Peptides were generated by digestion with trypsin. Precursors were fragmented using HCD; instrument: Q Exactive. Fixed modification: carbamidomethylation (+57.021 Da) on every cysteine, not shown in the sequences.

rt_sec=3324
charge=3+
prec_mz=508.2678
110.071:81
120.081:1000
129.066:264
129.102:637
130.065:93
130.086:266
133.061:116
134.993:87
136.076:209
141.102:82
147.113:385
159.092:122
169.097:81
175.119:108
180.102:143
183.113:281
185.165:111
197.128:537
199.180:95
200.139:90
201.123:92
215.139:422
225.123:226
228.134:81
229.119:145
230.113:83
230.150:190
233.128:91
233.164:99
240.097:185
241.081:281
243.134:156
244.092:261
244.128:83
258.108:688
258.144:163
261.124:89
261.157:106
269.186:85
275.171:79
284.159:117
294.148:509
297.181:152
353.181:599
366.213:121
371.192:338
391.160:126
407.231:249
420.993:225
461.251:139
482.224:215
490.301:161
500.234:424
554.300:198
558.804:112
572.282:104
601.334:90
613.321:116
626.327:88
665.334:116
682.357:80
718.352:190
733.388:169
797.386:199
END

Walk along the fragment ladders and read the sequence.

Given a precursor m/z of 508.2678 and a charge of 3+, the neutral mass equals 1521.782 Da.

y series, C-terminal residue first, counted from water plus a proton (19.018):
y1 147.113: +128.095 = K
y2 294.148: +147.035 = M(+15.99)
y3 407.231: +113.083 = L/I
y4 554.300: +147.069 = F
y5 682.357: +128.057 = Q
y6 797.386: +115.029 = D
From the last y ion up to MH+: 725.40 = a stretch that the mass alone does not identify

Series: b; read from: N-terminus; start: a proton (1.007):
b2 243.134: +242.127 = a gap consistent with E + L/I, or K + N
b3 371.192: +128.058 = Q
b4 500.234: +129.042 = E
b5 613.321: +113.087 = L/I

Joining the ladders at b 613.321 and y 797.386: 113.09 = L/I

These singly charged ions give only part of the sequence: <gap 242.127>QELLDQFLM[+15.9949]K. Each L may be isoleucine.

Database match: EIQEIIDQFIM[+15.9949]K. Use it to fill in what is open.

242.127 Da is EI, whose residues add up to 242.127.
Peptide mass: 1521.775 Da (calculated).

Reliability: 99%
Assignments:
y(1) 147.113
y(2) 294.148
y(3) 407.231
y(4) 554.300
y(5) 682.357
y(6) 797.386
b(2) 243.134
b(3) 371.192
b(4) 500.234
b(5) 613.321
y(1)-H2O 129.102
y(1)-NH3 130.086
y(2)-CH4SO 230.150
y(4)-CH4SO 490.301
y(5)-NH3 665.334
y(6)-CH4SO 733.388
b(2)-H2O 225.123
b(3)-H2O 353.181
b(4)-H2O 482.224
a(2) 215.139
internal-ID-CO 201.123
internal-ID 229.119
internal-QE-CO 230.113
internal-FI-CO 233.164
internal-QE-H2O 240.097
internal-DQ 244.092
internal-QE 258.108
internal-IM[+15.9949] 261.124
internal-FI 261.157
internal-DQF 391.160
imm F 120.081